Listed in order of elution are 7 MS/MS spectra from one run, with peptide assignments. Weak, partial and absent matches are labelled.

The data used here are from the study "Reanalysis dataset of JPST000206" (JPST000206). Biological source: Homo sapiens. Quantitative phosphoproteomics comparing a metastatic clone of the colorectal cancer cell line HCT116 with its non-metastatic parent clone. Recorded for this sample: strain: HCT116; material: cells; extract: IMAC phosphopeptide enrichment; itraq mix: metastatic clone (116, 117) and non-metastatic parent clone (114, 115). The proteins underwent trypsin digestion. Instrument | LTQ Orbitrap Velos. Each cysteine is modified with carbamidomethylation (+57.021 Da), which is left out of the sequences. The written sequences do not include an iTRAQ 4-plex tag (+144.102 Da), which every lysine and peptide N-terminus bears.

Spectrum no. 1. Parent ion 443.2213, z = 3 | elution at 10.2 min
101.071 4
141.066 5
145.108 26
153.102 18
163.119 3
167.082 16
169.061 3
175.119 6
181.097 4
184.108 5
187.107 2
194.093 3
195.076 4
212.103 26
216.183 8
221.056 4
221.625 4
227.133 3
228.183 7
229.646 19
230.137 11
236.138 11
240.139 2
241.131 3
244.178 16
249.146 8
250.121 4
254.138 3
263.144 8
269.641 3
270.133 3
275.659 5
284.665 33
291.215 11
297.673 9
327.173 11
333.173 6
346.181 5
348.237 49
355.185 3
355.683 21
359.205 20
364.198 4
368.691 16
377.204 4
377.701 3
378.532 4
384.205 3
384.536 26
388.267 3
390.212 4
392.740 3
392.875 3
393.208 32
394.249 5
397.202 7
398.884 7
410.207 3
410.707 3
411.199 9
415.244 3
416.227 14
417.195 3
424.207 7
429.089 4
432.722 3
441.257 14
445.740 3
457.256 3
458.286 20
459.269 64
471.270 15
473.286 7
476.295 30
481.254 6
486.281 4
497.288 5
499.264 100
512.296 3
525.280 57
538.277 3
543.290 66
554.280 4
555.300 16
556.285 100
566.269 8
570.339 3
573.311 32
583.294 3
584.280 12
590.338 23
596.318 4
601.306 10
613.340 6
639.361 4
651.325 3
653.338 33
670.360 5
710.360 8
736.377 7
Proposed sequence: VDTT(+79.97)PNQGK [about even, 60%]; alternatively VDT(+79.97)TPNQGK [about even, 40%]
Same sequence; the site is what is uncertain.
Identified fragments for the leading candidate:
291.22,y1
348.24,y2
476.30,y3
590.34,y4
244.18,b1
359.21,b2
458.29,y3-H2O
459.27,y3-NH3
230.14,y3-NH3++
573.31,y4-NH3
670.36,y5-NH3
543.29,b4-H3PO4
216.18,a1
101.07,imm(Q)
145.11,whole tag

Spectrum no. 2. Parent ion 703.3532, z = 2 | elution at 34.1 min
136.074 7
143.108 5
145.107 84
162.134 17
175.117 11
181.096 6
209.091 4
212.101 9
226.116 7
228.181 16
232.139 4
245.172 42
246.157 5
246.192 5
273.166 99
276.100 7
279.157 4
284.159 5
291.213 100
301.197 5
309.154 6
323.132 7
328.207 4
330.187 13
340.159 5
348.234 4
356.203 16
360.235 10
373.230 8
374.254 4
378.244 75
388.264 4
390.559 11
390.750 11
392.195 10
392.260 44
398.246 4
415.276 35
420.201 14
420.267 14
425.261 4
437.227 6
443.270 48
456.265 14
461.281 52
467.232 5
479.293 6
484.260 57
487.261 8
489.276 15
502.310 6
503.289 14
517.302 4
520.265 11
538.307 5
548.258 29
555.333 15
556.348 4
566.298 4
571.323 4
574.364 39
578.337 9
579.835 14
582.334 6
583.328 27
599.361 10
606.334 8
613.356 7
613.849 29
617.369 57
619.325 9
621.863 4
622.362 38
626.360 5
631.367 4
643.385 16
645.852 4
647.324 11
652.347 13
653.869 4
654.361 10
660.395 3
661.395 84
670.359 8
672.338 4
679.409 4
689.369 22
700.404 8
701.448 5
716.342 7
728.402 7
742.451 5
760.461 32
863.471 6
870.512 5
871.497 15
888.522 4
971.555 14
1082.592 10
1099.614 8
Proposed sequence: QM(+15.99)QVSLT(+79.97)SK [highly likely, 95%]
Identified fragments:
291.21,y1
378.24,y2
672.34,y4
273.17,b1
420.20,b2
548.26,b3
647.32,b4
360.24,y2-H2O
461.28,y3-H3PO4
574.36,y4-H3PO4
661.40,y5-H3PO4
760.46,y6-H3PO4
888.52,y7-H3PO4
356.20,b2-CH4SO
484.26,b3-CH4SO
583.33,b4-CH4SO
670.36,b5-CH4SO
716.34,b5-H2O
245.17,a1
520.27,a3
654.36,prec-H3PO4++
145.11,whole tag

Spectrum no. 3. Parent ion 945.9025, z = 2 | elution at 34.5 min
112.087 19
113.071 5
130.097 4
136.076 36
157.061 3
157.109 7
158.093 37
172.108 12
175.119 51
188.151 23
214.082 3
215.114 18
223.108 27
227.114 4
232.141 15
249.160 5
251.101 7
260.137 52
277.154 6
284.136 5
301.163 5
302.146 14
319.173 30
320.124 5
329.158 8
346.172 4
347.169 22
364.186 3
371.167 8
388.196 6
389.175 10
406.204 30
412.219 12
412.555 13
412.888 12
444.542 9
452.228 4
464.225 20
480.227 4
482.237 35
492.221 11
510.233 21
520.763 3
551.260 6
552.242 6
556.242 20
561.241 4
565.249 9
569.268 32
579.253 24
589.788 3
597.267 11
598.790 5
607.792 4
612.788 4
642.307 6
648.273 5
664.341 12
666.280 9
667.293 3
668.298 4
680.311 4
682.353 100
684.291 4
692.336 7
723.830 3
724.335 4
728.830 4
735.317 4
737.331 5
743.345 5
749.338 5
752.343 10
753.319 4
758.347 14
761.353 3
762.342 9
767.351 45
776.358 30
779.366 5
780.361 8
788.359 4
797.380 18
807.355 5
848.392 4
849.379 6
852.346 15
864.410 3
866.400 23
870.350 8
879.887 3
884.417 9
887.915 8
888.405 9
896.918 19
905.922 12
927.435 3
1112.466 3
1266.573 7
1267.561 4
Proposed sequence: DSYSSSRS(+79.97)DLYSSGR [highly likely, 90%]; alternatively DSYSSS(+79.97)RSDLYSSGR [less likely, 5%]
Same sequence; the site is what is uncertain.
Identified fragments for the leading candidate:
175.12,y1
232.14,y2
319.17,y3
406.20,y4
569.27,y5
682.35,y6
797.38,y7
260.14,b1
347.17,b2
510.23,b3
597.27,b4
684.29,b5
927.44,b7
157.11,y1-H2O
158.09,y1-NH3
215.11,y2-NH3
301.16,y3-H2O
302.15,y3-NH3
388.20,y4-H2O
389.18,y4-NH3
551.26,y5-H2O
552.24,y5-NH3
664.34,y6-H2O
779.37,y7-H2O
780.36,y7-NH3
866.40,y8-H3PO4
598.79,y11-H3PO4++
642.31,y12-H3PO4++
723.83,y13-H3PO4++
767.35,y14-H3PO4++
329.16,b2-H2O
492.22,b3-H2O
579.25,b4-H2O
666.28,b5-H2O
753.32,b6-H2O
556.24,b9-H3PO4++
612.79,b10-H3PO4++
482.24,a3
896.92,prec-H3PO4++
223.11,int. SY-CO
249.16,int. LY-CO
251.10,int. SY
277.15,int. LY
364.19,int. LYS
112.09,imm(R-NH3)
136.08,imm(Y)
724.34,y13-H3PO4++ iso1

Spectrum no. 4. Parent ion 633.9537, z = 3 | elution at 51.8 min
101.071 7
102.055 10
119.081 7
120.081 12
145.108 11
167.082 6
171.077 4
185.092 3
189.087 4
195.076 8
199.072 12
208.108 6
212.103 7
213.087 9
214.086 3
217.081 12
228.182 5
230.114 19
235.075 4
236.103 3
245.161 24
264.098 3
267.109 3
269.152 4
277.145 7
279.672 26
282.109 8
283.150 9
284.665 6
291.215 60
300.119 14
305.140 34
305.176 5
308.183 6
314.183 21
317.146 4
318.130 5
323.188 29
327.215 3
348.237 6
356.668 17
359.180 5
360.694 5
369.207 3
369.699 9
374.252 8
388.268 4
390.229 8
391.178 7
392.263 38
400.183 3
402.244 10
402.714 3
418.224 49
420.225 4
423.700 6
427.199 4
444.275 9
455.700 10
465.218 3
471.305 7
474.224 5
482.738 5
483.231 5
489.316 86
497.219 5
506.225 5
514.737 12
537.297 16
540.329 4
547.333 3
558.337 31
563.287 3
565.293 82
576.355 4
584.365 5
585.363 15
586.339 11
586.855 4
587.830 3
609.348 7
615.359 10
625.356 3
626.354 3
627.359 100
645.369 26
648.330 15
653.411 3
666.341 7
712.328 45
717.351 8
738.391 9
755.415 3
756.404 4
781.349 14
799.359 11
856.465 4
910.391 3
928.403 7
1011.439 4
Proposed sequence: CIFM(+15.99)SETQSS(+79.97)PTK [highly likely, 95%]
Identified fragments:
291.22,y1
392.26,y2
489.32,y3
245.16,y3++
305.14,b1
418.22,b2
565.29,b3
712.33,b4
799.36,b5
928.40,b6
374.25,y2-H2O
471.31,y3-H2O
558.34,y4-H3PO4
279.67,y4-H3PO4++
645.37,y5-H3PO4
323.19,y5-H3PO4++
427.20,y6-H2O++
648.33,b4-CH4SO
781.35,b5-H2O
910.39,b6-H2O
1011.44,b7-H2O
277.15,a1
390.23,a2
537.30,a3
189.09,int. SE-CO
199.07,int. SE-H2O
212.10,int. TQ-H2O
217.08,int. SE
230.11,int. TQ
235.08,int. M(+15.99)S
300.12,int. SET-H2O
317.15,int. TQS
318.13,int. SET
101.07,imm(Q)
102.06,imm(E)
120.08,imm(F)
145.11,whole tag

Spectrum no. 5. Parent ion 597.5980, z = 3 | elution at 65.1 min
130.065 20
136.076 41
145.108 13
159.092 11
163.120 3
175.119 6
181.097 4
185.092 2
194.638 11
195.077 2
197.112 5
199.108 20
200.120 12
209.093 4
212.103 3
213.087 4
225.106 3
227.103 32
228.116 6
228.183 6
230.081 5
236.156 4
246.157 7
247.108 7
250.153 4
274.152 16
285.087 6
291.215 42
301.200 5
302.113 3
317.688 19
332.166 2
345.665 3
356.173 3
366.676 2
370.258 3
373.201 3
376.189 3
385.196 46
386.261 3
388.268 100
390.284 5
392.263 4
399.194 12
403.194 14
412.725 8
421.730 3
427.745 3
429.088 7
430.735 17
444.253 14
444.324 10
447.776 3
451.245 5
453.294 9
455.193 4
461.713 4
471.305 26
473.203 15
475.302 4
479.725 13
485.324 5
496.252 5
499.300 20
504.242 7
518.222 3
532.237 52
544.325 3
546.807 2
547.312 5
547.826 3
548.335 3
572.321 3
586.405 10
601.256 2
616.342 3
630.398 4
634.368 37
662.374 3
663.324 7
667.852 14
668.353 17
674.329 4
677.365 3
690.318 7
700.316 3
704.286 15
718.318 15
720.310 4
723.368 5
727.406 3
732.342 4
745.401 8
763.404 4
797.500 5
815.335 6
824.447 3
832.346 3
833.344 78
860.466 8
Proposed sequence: EEEWDPEYT(+79.97)PK [almost certain, 99%]
Identified fragments:
291.22,y1
388.27,y2
194.64,y2++
732.34,y4
366.68,y4++
479.73,y6++
274.15,b1
403.19,b2
532.24,b3
718.32,b4
833.34,b5
370.26,y2-H2O
471.31,y3-H3PO4
236.16,y3-H3PO4++
634.37,y4-H3PO4
317.69,y4-H3PO4++
763.40,y5-H3PO4
860.47,y6-H3PO4
430.74,y6-H3PO4++
815.34,b5-H2O
246.16,a1
504.24,a3
690.32,a4
185.09,int. DP-CO
199.11,int. PE-CO
209.09,int. PE-H2O
213.09,int. DP
227.10,int. PE
302.11,int. WD
136.08,imm(Y)
159.09,imm(W)
145.11,whole tag

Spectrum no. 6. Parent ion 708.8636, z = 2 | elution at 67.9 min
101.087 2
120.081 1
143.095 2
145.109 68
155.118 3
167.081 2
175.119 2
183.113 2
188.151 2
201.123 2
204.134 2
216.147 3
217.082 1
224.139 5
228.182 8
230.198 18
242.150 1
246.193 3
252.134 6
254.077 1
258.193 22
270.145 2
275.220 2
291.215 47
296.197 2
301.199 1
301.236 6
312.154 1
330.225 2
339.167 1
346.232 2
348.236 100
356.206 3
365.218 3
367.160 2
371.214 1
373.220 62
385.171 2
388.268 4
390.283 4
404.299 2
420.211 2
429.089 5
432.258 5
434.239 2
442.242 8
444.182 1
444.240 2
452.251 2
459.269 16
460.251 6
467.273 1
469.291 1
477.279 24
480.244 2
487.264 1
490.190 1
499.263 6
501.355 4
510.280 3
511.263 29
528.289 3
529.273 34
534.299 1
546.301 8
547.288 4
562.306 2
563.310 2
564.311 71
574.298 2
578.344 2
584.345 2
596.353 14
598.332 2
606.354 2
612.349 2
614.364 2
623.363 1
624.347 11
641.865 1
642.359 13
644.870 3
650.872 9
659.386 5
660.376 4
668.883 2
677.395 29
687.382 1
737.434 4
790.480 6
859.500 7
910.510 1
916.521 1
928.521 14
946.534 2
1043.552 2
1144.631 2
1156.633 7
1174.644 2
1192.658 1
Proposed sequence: LDSS(+79.97)IISEGK [highly likely, 95%]
Identified fragments:
291.22,y1
348.24,y2
477.28,y3
564.31,y4
677.40,y5
790.48,y6
258.19,b1
373.22,b2
460.25,b3
330.23,y2-H2O
459.27,y3-H2O
546.30,y4-H2O
547.29,y4-NH3
659.39,y5-H2O
859.50,y7-H3PO4
946.53,y8-H3PO4
442.24,b3-H2O
529.27,b4-H3PO4
642.36,b5-H3PO4
230.20,a1
432.26,a3
183.11,int. IS-H2O
201.12,int. IS
217.08,int. SE
145.11,whole tag

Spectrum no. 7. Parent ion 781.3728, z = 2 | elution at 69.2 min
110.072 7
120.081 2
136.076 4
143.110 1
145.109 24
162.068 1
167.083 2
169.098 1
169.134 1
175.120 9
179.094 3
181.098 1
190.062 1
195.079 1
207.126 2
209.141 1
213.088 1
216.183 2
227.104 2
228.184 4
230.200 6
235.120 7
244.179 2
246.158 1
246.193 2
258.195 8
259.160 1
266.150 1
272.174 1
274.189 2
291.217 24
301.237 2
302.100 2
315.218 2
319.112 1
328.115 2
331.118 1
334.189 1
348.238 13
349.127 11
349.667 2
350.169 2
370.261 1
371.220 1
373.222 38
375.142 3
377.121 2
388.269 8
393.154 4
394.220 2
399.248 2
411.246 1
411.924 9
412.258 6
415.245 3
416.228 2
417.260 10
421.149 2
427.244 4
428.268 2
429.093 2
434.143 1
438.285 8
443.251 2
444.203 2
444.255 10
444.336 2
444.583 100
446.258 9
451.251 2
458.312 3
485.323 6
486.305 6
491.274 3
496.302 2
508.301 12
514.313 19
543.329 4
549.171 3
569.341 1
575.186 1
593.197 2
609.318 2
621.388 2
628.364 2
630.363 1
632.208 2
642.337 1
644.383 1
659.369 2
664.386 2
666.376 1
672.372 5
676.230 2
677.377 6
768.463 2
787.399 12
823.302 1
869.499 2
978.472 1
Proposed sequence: LDLGEDYPS(+79.97)GK [almost certain, 99%]
Identified fragments:
291.22,y1
348.24,y2
258.20,b1
373.22,b2
486.31,b3
543.33,b4
672.37,b5
787.40,b6
274.19,y1-NH3
417.26,y3-H3PO4
514.31,y4-H3PO4
677.38,y5-H3PO4
978.47,y8-H3PO4
230.20,a1
458.31,a3
302.10,int. GED
136.08,imm(Y)
145.11,whole tag